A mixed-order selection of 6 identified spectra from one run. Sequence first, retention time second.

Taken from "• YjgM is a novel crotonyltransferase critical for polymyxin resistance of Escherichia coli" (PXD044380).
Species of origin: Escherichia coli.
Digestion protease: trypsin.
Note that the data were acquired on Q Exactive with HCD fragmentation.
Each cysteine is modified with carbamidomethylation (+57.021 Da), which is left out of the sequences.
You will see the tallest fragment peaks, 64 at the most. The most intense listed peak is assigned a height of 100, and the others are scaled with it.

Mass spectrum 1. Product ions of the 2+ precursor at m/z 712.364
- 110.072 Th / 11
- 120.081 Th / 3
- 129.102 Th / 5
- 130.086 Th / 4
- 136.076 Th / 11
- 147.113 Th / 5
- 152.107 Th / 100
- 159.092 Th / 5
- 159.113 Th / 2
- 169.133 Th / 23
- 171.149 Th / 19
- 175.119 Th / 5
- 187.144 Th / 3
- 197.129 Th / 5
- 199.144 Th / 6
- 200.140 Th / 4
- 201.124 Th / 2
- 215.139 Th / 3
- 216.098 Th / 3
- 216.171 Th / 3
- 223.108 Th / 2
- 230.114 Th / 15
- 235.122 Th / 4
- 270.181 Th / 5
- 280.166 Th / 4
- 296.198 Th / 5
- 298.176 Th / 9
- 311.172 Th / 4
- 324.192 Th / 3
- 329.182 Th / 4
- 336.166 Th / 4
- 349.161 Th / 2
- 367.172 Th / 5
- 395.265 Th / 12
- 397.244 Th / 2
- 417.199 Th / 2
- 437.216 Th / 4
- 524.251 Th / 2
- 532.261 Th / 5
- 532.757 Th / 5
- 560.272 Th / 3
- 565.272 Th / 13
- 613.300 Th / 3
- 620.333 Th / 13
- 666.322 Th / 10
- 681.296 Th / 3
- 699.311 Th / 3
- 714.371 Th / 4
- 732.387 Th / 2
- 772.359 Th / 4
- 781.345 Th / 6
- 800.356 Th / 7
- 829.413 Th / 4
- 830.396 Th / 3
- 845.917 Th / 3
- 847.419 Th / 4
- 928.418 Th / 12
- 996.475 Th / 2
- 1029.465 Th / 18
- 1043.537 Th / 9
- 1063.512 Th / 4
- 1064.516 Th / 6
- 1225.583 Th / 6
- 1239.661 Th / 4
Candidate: VVK(cr)TFDTPTHPN (confidence 90%)
Assignments:
- 110.072 Th / 11 (H immonium)
- 120.081 Th / 3 (F immonium)
- 129.102 Th / 5 (?)
- 130.086 Th / 4 (?)
- 136.076 Th / 11 (?)
- 147.113 Th / 5 (?)
- 152.107 Th / 100 (?)
- 159.092 Th / 5 (?)
- 159.113 Th / 2 (?)
- 169.133 Th / 23 (?)
- 171.149 Th / 19 (a(2)+)
- 175.119 Th / 5 (?)
- 187.144 Th / 3 (?)
- 197.129 Th / 5 (?)
- 199.144 Th / 6 (b(2)+)
- 200.140 Th / 4 (?)
- 201.124 Th / 2 (?)
- 215.139 Th / 3 (?)
- 216.098 Th / 3 (?)
- 216.171 Th / 3 (?)
- 223.108 Th / 2 (?)
- 230.114 Th / 15 (y(2)+)
- 235.122 Th / 4 (?)
- 270.181 Th / 5 (?)
- 280.166 Th / 4 (?)
- 296.198 Th / 5 (?)
- 298.176 Th / 9 (?)
- 311.172 Th / 4 (?)
- 324.192 Th / 3 (?)
- 329.182 Th / 4 (?)
- 336.166 Th / 4 (internal PTH)
- 349.161 Th / 2 (y(3)-H2O+)
- 367.172 Th / 5 (y(3)+)
- 395.265 Th / 12 (b(3)+)
- 397.244 Th / 2 (internal VK(cr)T)
- 417.199 Th / 2 (?)
- 437.216 Th / 4 (internal TPTH)
- 524.251 Th / 2 (?)
- 532.261 Th / 5 (?)
- 532.757 Th / 5 (?)
- 560.272 Th / 3 (internal K(cr)TFD)
- 565.272 Th / 13 (y(5)+)
- 613.300 Th / 3 (y(10)++)
- 620.333 Th / 13 (?)
- 666.322 Th / 10 (y(6)+)
- 681.296 Th / 3 (?)
- 699.311 Th / 3 (?)
- 714.371 Th / 4 (?)
- 732.387 Th / 2 (?)
- 772.359 Th / 4 (?)
- 781.345 Th / 6 (y(7)+)
- 800.356 Th / 7 (?)
- 829.413 Th / 4 (?)
- 830.396 Th / 3 (?)
- 845.917 Th / 3 (?)
- 847.419 Th / 4 (?)
- 928.418 Th / 12 (y(8)+)
- 996.475 Th / 2 (?)
- 1029.465 Th / 18 (y(9)+)
- 1043.537 Th / 9 (?)
- 1063.512 Th / 4 (?)
- 1064.516 Th / 6 (?)
- 1225.583 Th / 6 (y(10)+)
- 1239.661 Th / 4 (?)
RT (min): 16.5

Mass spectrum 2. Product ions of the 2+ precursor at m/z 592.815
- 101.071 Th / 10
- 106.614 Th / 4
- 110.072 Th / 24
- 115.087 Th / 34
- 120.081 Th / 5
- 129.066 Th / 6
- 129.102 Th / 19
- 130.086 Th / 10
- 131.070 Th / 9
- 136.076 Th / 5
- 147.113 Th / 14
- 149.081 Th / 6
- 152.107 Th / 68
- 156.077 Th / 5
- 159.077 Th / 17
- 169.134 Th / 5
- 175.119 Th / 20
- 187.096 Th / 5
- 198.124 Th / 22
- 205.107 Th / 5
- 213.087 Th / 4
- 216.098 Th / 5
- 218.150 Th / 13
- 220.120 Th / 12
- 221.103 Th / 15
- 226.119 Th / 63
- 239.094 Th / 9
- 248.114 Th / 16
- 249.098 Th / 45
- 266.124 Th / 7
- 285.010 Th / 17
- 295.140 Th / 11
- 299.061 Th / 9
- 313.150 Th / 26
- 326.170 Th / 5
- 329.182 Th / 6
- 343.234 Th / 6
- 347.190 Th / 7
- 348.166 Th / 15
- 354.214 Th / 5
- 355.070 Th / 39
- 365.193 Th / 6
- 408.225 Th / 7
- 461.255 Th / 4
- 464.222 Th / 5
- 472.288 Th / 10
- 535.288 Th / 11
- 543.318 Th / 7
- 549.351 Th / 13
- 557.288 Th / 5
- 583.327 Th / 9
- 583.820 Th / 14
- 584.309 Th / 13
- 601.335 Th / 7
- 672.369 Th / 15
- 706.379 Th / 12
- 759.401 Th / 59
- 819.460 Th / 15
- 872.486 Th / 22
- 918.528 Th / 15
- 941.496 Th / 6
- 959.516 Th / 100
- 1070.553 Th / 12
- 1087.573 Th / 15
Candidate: PQSISAETK(cr)R (confidence 90%)
Assignments:
- 101.071 Th / 10 (Q immonium)
- 106.614 Th / 4 (?)
- 110.072 Th / 24 (?)
- 115.087 Th / 34 (?)
- 120.081 Th / 5 (?)
- 129.066 Th / 6 (?)
- 129.102 Th / 19 (?)
- 130.086 Th / 10 (?)
- 131.070 Th / 9 (?)
- 136.076 Th / 5 (?)
- 147.113 Th / 14 (?)
- 149.081 Th / 6 (?)
- 152.107 Th / 68 (?)
- 156.077 Th / 5 (?)
- 159.077 Th / 17 (internal SA)
- 169.134 Th / 5 (?)
- 175.119 Th / 20 (y(1)+)
- 187.096 Th / 5 (?)
- 198.124 Th / 22 (a(2)+)
- 205.107 Th / 5 (?)
- 213.087 Th / 4 (?)
- 216.098 Th / 5 (internal QS)
- 218.150 Th / 13 (?)
- 220.120 Th / 12 (?)
- 221.103 Th / 15 (?)
- 226.119 Th / 63 (b(2)+)
- 239.094 Th / 9 (?)
- 248.114 Th / 16 (?)
- 249.098 Th / 45 (?)
- 266.124 Th / 7 (?)
- 285.010 Th / 17 (?)
- 295.140 Th / 11 (b(3)-H2O+)
- 299.061 Th / 9 (?)
- 313.150 Th / 26 (b(3)+)
- 326.170 Th / 5 (?)
- 329.182 Th / 6 (internal QSI)
- 343.234 Th / 6 (?)
- 347.190 Th / 7 (?)
- 348.166 Th / 15 (?)
- 354.214 Th / 5 (y(2)-NH3+)
- 355.070 Th / 39 (?)
- 365.193 Th / 6 (?)
- 408.225 Th / 7 (b(4)-H2O+)
- 461.255 Th / 4 (?)
- 464.222 Th / 5 (?)
- 472.288 Th / 10 (y(3)+)
- 535.288 Th / 11 (y(9)-H2O++)
- 543.318 Th / 7 (?)
- 549.351 Th / 13 (?)
- 557.288 Th / 5 (?)
- 583.327 Th / 9 (y(4)-H2O+)
- 583.820 Th / 14 (?)
- 584.309 Th / 13 (b(6)+)
- 601.335 Th / 7 (y(4)+)
- 672.369 Th / 15 (y(5)+)
- 706.379 Th / 12 (?)
- 759.401 Th / 59 (y(6)+)
- 819.460 Th / 15 (?)
- 872.486 Th / 22 (y(7)+)
- 918.528 Th / 15 (?)
- 941.496 Th / 6 (?)
- 959.516 Th / 100 (y(8)+)
- 1070.553 Th / 12 (y(9)-NH3+)
- 1087.573 Th / 15 (y(9)+)
RT (min): 7.1

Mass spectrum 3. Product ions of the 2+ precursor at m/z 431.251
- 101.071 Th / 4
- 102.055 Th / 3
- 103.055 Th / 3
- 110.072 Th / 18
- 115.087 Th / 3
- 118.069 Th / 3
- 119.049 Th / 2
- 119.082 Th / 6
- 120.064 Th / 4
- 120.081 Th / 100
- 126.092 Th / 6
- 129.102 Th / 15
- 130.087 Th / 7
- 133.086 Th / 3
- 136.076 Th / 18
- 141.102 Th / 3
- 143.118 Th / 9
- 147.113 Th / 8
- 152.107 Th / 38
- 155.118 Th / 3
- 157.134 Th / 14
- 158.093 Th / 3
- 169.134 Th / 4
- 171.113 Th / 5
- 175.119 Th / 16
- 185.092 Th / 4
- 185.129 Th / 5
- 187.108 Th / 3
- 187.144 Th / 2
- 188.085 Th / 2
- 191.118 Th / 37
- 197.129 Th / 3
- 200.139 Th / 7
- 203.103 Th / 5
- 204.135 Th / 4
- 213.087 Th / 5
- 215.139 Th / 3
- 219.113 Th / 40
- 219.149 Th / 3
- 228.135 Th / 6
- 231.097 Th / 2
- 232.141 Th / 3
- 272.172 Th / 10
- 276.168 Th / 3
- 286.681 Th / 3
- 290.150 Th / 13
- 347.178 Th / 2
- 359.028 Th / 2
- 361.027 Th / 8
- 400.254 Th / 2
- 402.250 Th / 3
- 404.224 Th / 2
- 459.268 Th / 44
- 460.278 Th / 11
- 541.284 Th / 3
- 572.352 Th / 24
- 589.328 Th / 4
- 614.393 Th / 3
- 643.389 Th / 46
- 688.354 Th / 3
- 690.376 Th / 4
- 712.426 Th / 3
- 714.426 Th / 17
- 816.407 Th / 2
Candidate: FAALGK(ac)GR (confidence 90%)
Assignments:
- 101.071 Th / 4 (?)
- 102.055 Th / 3 (?)
- 103.055 Th / 3 (?)
- 110.072 Th / 18 (?)
- 115.087 Th / 3 (?)
- 118.069 Th / 3 (?)
- 119.049 Th / 2 (?)
- 119.082 Th / 6 (?)
- 120.064 Th / 4 (?)
- 120.081 Th / 100 (F immonium)
- 126.092 Th / 6 (K(ac)-NH3 immonium)
- 129.102 Th / 15 (?)
- 130.087 Th / 7 (?)
- 133.086 Th / 3 (?)
- 136.076 Th / 18 (?)
- 141.102 Th / 3 (?)
- 143.118 Th / 9 (K(ac) immonium)
- 147.113 Th / 8 (?)
- 152.107 Th / 38 (?)
- 155.118 Th / 3 (?)
- 157.134 Th / 14 (internal AL-CO)
- 158.093 Th / 3 (y(1)-NH3+)
- 169.134 Th / 4 (?)
- 171.113 Th / 5 (internal LG)
- 175.119 Th / 16 (y(1)+)
- 185.092 Th / 4 (?)
- 185.129 Th / 5 (internal AL)
- 187.108 Th / 3 (?)
- 187.144 Th / 2 (?)
- 188.085 Th / 2 (?)
- 191.118 Th / 37 (a(2)+)
- 197.129 Th / 3 (?)
- 200.139 Th / 7 (internal GK(ac)-CO)
- 203.103 Th / 5 (?)
- 204.135 Th / 4 (?)
- 213.087 Th / 5 (?)
- 215.139 Th / 3 (?)
- 219.113 Th / 40 (b(2)+)
- 219.149 Th / 3 (?)
- 228.135 Th / 6 (internal GK(ac))
- 231.097 Th / 2 (?)
- 232.141 Th / 3 (y(2)+)
- 272.172 Th / 10 (?)
- 276.168 Th / 3 (?)
- 286.681 Th / 3 (y(5)++)
- 290.150 Th / 13 (b(3)+)
- 347.178 Th / 2 (?)
- 359.028 Th / 2 (?)
- 361.027 Th / 8 (?)
- 400.254 Th / 2 (?)
- 402.250 Th / 3 (y(3)+)
- 404.224 Th / 2 (?)
- 459.268 Th / 44 (y(4)+)
- 460.278 Th / 11 (?)
- 541.284 Th / 3 (?)
- 572.352 Th / 24 (y(5)+)
- 589.328 Th / 4 (?)
- 614.393 Th / 3 (?)
- 643.389 Th / 46 (y(6)+)
- 688.354 Th / 3 (?)
- 690.376 Th / 4 (?)
- 712.426 Th / 3 (?)
- 714.426 Th / 17 (y(7)+)
- 816.407 Th / 2 (?)
RT (min): 8.6

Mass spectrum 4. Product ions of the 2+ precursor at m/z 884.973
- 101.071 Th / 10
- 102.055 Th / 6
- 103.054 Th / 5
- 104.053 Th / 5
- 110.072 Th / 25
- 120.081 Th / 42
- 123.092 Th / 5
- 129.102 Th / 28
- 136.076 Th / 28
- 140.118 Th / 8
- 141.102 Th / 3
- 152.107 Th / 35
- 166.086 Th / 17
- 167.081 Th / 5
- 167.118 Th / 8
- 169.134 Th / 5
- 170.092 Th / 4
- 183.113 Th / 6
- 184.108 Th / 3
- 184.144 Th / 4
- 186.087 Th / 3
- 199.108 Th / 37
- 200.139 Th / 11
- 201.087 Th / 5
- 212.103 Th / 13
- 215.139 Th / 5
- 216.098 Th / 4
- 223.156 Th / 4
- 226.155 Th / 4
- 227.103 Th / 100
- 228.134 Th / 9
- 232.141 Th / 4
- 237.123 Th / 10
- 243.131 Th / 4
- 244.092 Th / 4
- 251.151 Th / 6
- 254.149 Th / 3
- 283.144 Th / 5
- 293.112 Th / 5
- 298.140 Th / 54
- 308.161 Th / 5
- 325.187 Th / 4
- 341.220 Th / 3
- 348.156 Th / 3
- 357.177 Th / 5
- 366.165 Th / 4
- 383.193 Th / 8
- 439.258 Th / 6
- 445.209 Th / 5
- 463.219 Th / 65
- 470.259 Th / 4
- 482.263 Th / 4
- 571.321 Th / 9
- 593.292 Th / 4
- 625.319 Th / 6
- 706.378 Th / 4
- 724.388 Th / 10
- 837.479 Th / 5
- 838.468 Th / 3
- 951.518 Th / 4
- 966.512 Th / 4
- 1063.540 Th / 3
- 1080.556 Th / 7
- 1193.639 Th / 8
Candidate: LEK(cr)GEVLENLIPEAF (confidence 90%)
Assignments:
- 101.071 Th / 10 (?)
- 102.055 Th / 6 (E immonium)
- 103.054 Th / 5 (?)
- 104.053 Th / 5 (?)
- 110.072 Th / 25 (?)
- 120.081 Th / 42 (F immonium)
- 123.092 Th / 5 (?)
- 129.102 Th / 28 (?)
- 136.076 Th / 28 (?)
- 140.118 Th / 8 (?)
- 141.102 Th / 3 (?)
- 152.107 Th / 35 (?)
- 166.086 Th / 17 (y(1)+)
- 167.081 Th / 5 (?)
- 167.118 Th / 8 (?)
- 169.134 Th / 5 (?)
- 170.092 Th / 4 (?)
- 183.113 Th / 6 (?)
- 184.108 Th / 3 (?)
- 184.144 Th / 4 (?)
- 186.087 Th / 3 (?)
- 199.108 Th / 37 (?)
- 200.139 Th / 11 (?)
- 201.087 Th / 5 (?)
- 212.103 Th / 13 (?)
- 215.139 Th / 5 (a(2)+)
- 216.098 Th / 4 (?)
- 223.156 Th / 4 (?)
- 226.155 Th / 4 (?)
- 227.103 Th / 100 (?)
- 228.134 Th / 9 (?)
- 232.141 Th / 4 (?)
- 237.123 Th / 10 (y(2)+)
- 243.131 Th / 4 (b(2)+)
- 244.092 Th / 4 (?)
- 251.151 Th / 6 (?)
- 254.149 Th / 3 (?)
- 283.144 Th / 5 (?)
- 293.112 Th / 5 (?)
- 298.140 Th / 54 (internal PEA)
- 308.161 Th / 5 (?)
- 325.187 Th / 4 (?)
- 341.220 Th / 3 (internal NLI)
- 348.156 Th / 3 (y(3)-H2O+)
- 357.177 Th / 5 (internal LEN)
- 366.165 Th / 4 (y(3)+)
- 383.193 Th / 8 (internal EK(cr)G)
- 439.258 Th / 6 (b(3)+)
- 445.209 Th / 5 (y(4)-H2O+)
- 463.219 Th / 65 (y(4)+)
- 470.259 Th / 4 (internal LENL)
- 482.263 Th / 4 (internal K(cr)GEV)
- 571.321 Th / 9 (?)
- 593.292 Th / 4 (?)
- 625.319 Th / 6 (b(5)+)
- 706.378 Th / 4 (b(6)-H2O+)
- 724.388 Th / 10 (b(6)+)
- 837.479 Th / 5 (b(7)+)
- 838.468 Th / 3 (?)
- 951.518 Th / 4 (?)
- 966.512 Th / 4 (b(8)+)
- 1063.540 Th / 3 (b(9)-NH3+)
- 1080.556 Th / 7 (b(9)+)
- 1193.639 Th / 8 (b(10)+)
RT (min): 55.7

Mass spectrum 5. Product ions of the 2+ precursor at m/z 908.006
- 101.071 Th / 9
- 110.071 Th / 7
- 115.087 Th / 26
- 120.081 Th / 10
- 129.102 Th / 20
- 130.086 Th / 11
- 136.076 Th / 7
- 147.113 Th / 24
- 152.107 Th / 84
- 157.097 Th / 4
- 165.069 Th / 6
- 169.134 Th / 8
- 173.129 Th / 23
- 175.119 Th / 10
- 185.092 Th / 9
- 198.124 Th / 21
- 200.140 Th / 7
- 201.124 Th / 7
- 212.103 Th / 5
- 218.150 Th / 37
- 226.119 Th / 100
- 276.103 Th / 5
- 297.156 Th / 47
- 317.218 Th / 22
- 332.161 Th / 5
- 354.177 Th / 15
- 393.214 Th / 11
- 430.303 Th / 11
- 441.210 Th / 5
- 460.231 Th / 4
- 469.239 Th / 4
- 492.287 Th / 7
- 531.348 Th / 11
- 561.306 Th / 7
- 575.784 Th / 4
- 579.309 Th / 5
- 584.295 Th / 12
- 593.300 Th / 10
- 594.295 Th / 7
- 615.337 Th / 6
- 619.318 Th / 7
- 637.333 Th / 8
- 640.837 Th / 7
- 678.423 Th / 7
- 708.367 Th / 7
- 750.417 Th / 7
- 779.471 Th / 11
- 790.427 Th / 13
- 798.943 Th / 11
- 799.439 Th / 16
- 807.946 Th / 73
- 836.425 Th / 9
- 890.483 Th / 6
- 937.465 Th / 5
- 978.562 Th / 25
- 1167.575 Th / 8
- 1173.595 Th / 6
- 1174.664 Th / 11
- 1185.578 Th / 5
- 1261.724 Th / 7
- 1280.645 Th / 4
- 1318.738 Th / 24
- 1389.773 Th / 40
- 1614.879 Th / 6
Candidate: SIPQAGSK(cr)AQTFTLVAK (confidence 90%)
Assignments:
- 101.071 Th / 9 (Q immonium)
- 110.071 Th / 7 (?)
- 115.087 Th / 26 (?)
- 120.081 Th / 10 (F immonium)
- 129.102 Th / 20 (y(1)-H2O+)
- 130.086 Th / 11 (y(1)-NH3+)
- 136.076 Th / 7 (?)
- 147.113 Th / 24 (y(1)+)
- 152.107 Th / 84 (?)
- 157.097 Th / 4 (?)
- 165.069 Th / 6 (?)
- 169.134 Th / 8 (?)
- 173.129 Th / 23 (a(2)+)
- 175.119 Th / 10 (?)
- 185.092 Th / 9 (?)
- 198.124 Th / 21 (internal PQ-CO)
- 200.140 Th / 7 (y(2)-H2O+)
- 201.124 Th / 7 (b(2)+)
- 212.103 Th / 5 (?)
- 218.150 Th / 37 (y(2)+)
- 226.119 Th / 100 (internal PQ)
- 276.103 Th / 5 (?)
- 297.156 Th / 47 (internal PQA)
- 317.218 Th / 22 (y(3)+)
- 332.161 Th / 5 (?)
- 354.177 Th / 15 (internal PQAG)
- 393.214 Th / 11 (?)
- 430.303 Th / 11 (y(4)+)
- 441.210 Th / 5 (internal PQAGS)
- 460.231 Th / 4 (?)
- 469.239 Th / 4 (?)
- 492.287 Th / 7 (?)
- 531.348 Th / 11 (y(5)+)
- 561.306 Th / 7 (?)
- 575.784 Th / 4 (?)
- 579.309 Th / 5 (?)
- 584.295 Th / 12 (?)
- 593.300 Th / 10 (?)
- 594.295 Th / 7 (?)
- 615.337 Th / 6 (?)
- 619.318 Th / 7 (?)
- 637.333 Th / 8 (internal PQAGSK(cr))
- 640.837 Th / 7 (?)
- 678.423 Th / 7 (y(6)+)
- 708.367 Th / 7 (?)
- 750.417 Th / 7 (y(14)-H2O++)
- 779.471 Th / 11 (y(7)+)
- 790.427 Th / 13 (b(15)-H2O++)
- 798.943 Th / 11 (y(15)-H2O++)
- 799.439 Th / 16 (b(15)++)
- 807.946 Th / 73 (y(15)++)
- 836.425 Th / 9 (?)
- 890.483 Th / 6 (?)
- 937.465 Th / 5 (?)
- 978.562 Th / 25 (y(9)+)
- 1167.575 Th / 8 (?)
- 1173.595 Th / 6 (?)
- 1174.664 Th / 11 (?)
- 1185.578 Th / 5 (?)
- 1261.724 Th / 7 (y(11)+)
- 1280.645 Th / 4 (?)
- 1318.738 Th / 24 (y(12)+)
- 1389.773 Th / 40 (y(13)+)
- 1614.879 Th / 6 (y(15)+)
RT (min): 32.4

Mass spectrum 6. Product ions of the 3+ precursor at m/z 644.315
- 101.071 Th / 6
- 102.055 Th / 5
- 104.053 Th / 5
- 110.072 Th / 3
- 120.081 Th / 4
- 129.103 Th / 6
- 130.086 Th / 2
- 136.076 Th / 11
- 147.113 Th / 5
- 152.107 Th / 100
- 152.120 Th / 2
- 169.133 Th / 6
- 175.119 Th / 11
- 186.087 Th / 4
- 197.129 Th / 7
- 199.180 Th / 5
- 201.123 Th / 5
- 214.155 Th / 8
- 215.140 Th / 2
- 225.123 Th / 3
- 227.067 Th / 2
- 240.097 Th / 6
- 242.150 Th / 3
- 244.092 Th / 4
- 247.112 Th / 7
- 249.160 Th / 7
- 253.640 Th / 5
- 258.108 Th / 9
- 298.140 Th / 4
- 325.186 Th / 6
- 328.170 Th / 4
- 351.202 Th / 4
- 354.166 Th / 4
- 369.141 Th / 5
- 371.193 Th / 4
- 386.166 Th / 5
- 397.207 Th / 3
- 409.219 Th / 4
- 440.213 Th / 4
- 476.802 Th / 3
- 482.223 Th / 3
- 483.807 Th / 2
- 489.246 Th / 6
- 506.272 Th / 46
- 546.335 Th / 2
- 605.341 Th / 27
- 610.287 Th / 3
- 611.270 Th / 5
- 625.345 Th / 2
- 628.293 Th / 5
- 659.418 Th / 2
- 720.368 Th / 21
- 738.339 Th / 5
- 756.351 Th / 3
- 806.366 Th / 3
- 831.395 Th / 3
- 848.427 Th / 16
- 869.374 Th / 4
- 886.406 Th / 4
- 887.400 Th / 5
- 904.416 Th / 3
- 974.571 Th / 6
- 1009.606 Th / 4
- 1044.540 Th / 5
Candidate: QLEQEQMK(cr)QDVPSFR (confidence 90%)
Assignments:
- 101.071 Th / 6 (a(1)+)
- 102.055 Th / 5 (E immonium)
- 104.053 Th / 5 (M immonium)
- 110.072 Th / 3 (?)
- 120.081 Th / 4 (F immonium)
- 129.103 Th / 6 (?)
- 130.086 Th / 2 (?)
- 136.076 Th / 11 (?)
- 147.113 Th / 5 (?)
- 152.107 Th / 100 (?)
- 152.120 Th / 2 (?)
- 169.133 Th / 6 (internal VP-CO)
- 175.119 Th / 11 (y(1)+)
- 186.087 Th / 4 (?)
- 197.129 Th / 7 (internal VP)
- 199.180 Th / 5 (?)
- 201.123 Th / 5 (?)
- 214.155 Th / 8 (a(2)+)
- 215.140 Th / 2 (?)
- 225.123 Th / 3 (b(2)-NH3+)
- 227.067 Th / 2 (?)
- 240.097 Th / 6 (internal EQ-H2O)
- 242.150 Th / 3 (b(2)+)
- 244.092 Th / 4 (internal QD)
- 247.112 Th / 7 (?)
- 249.160 Th / 7 (?)
- 253.640 Th / 5 (y(4)++)
- 258.108 Th / 9 (internal EQ)
- 298.140 Th / 4 (?)
- 325.186 Th / 6 (internal K(cr)Q)
- 328.170 Th / 4 (internal MK(cr))
- 351.202 Th / 4 (?)
- 354.166 Th / 4 (b(3)-NH3+)
- 369.141 Th / 5 (?)
- 371.193 Th / 4 (b(3)+)
- 386.166 Th / 5 (internal QEQ)
- 397.207 Th / 3 (?)
- 409.219 Th / 4 (y(3)+)
- 440.213 Th / 4 (internal K(cr)QD)
- 476.802 Th / 3 (?)
- 482.223 Th / 3 (b(4)-NH3+)
- 483.807 Th / 2 (?)
- 489.246 Th / 6 (y(4)-NH3+)
- 506.272 Th / 46 (y(4)+)
- 546.335 Th / 2 (?)
- 605.341 Th / 27 (y(5)+)
- 610.287 Th / 3 (b(5)-H2O+)
- 611.270 Th / 5 (b(5)-NH3+)
- 625.345 Th / 2 (?)
- 628.293 Th / 5 (b(5)+)
- 659.418 Th / 2 (?)
- 720.368 Th / 21 (y(6)+)
- 738.339 Th / 5 (b(6)-H2O+)
- 756.351 Th / 3 (b(6)+)
- 806.366 Th / 3 (?)
- 831.395 Th / 3 (y(7)-NH3+)
- 848.427 Th / 16 (y(7)+)
- 869.374 Th / 4 (?)
- 886.406 Th / 4 (?)
- 887.400 Th / 5 (b(7)+)
- 904.416 Th / 3 (?)
- 974.571 Th / 6 (?)
- 1009.606 Th / 4 (?)
- 1044.540 Th / 5 (y(8)+)
RT (min): 28.1